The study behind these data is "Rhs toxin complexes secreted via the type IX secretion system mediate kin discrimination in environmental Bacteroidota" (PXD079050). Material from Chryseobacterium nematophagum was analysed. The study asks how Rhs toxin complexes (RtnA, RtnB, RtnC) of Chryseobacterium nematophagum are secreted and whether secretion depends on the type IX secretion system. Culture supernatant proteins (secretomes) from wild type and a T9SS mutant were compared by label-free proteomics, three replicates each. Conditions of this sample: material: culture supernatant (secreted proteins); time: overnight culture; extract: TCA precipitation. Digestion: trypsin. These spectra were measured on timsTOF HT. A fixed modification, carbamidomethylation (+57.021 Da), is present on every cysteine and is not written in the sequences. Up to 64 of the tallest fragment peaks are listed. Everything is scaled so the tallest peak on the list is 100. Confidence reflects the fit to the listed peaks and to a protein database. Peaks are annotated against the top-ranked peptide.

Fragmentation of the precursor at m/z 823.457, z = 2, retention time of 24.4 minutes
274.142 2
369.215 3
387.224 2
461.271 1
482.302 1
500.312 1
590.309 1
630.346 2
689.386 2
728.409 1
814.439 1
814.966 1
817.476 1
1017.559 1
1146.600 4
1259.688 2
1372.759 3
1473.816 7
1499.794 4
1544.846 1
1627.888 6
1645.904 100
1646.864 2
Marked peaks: 274.142 = b3, 369.215 = b4-H2O, 387.224 = b4, 461.271 = y4, 482.302 = b5-H2O, 500.312 = b5, 590.309 = y5, 630.346 = y11²⁺, 689.386 = y6, 728.409 = y13-H2O²⁺, 814.439 = parent-H2O²⁺, 817.476 = y7, 1017.559 = y9, 1146.600 = y10, 1259.688 = y11, 1372.759 = y12, 1473.816 = y13, 1499.794 = b14, 1544.846 = y14, 1645.904 = parent
Putative peptide: TATIIEAEKVEKADK
Match confidence: 99%
Modifications: none; Calculated monoisotopic mass: 1644.8934 Da; Share of listed intensity explained: 94%; Residues the ladder does not order: A7-E8, K12-D14